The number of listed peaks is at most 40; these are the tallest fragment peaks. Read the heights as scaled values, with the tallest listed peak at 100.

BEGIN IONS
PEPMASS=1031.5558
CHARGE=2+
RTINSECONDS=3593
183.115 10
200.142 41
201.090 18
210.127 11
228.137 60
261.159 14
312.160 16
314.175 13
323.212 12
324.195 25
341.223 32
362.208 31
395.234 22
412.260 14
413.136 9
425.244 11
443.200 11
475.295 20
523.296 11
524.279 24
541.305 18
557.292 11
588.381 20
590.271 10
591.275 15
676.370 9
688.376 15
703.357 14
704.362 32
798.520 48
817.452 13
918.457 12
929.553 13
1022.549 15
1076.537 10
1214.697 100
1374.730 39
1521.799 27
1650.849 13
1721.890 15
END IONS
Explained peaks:
- y2, 261.159
- y3, 362.208
- y4, 475.295
- y5, 588.381
- y7, 798.520
- y8, 929.553
- y11, 1214.697
- y12, 1374.730
- y13, 1521.799
- y14, 1650.849
- y15, 1721.890
- b2, 228.137
- b3, 341.223
- b4, 412.260
- b5, 541.305
- b6, 688.376
- b2-H2O, 210.127
- b3-H2O, 323.212
- b3-NH3, 324.195
- b4-NH3, 395.234
- b5-H2O, 523.296
- b5-NH3, 524.279
- a2, 200.142
- precursor-H2O++, 1022.549
- int AE, 201.090
- int IAE, 314.175
Possible peptides:
1. QVIAEFC[Carbamidomethyl]PSTMPILLTNK (very high, 99%)
Explained intensity: 78%
Observed mass: 2061.097 Da
Order not fixed by the main ion series: Q1-V2, P8-T10, P12-I13, N17-K18

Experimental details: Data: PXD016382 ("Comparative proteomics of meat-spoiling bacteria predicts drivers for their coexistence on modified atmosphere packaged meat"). Sample details: material: bacterial cells; medium: meat simulation medium; time: exponential growth phase. Proteins were proteolysed with trypsin. MS/MS on Q Exactive HF-X, fragmentation by HCD.